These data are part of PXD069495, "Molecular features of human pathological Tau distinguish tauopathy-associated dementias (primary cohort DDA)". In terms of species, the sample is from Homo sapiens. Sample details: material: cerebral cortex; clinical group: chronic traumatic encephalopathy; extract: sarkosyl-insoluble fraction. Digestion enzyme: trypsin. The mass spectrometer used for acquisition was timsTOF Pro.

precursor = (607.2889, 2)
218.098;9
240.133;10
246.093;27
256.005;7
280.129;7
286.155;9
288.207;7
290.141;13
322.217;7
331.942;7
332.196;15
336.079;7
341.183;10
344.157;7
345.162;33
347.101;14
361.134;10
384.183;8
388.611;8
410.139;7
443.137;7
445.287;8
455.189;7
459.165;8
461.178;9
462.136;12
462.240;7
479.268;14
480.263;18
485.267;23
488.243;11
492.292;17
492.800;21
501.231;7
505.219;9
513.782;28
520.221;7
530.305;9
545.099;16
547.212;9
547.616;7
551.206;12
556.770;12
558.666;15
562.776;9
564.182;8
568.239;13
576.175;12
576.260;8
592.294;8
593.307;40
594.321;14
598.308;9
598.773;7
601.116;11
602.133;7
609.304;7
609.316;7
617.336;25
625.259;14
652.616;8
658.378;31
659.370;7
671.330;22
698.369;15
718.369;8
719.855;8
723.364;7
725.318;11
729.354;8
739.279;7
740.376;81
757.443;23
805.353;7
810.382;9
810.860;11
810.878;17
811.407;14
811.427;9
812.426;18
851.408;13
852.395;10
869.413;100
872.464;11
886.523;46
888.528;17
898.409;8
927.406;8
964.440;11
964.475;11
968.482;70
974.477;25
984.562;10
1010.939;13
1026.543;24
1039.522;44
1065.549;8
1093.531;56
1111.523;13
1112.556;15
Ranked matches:
* C[Propionamide]AVEFNFGQK | very strong
Molecular formula: C54H80N14O16S; Theoretical neutral mass: 1212.5597 Da; Precursor mass error: +2.9 ppm; Bonds covered: 7 of 9; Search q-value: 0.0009; Protein: Heterogeneous nuclear ribonucleoprotein U (HNRNPU, Q00839); Measured neutral mass: 1212.563 Da; Stretches of unproven order: G8-K10
Peak labels: a2 at 218.098; b2 at 246.093; y3 at 332.196; b3 at 345.162; y4-NH3 at 462.240; y4 at 479.268; y5 at 593.307; prec-NH3^2 at 598.773; y6-NH3 at 723.364; y6 at 740.376; y7-H2O at 851.408; y7-NH3 at 852.395; y7 at 869.413; y8 at 968.482; y9 at 1039.522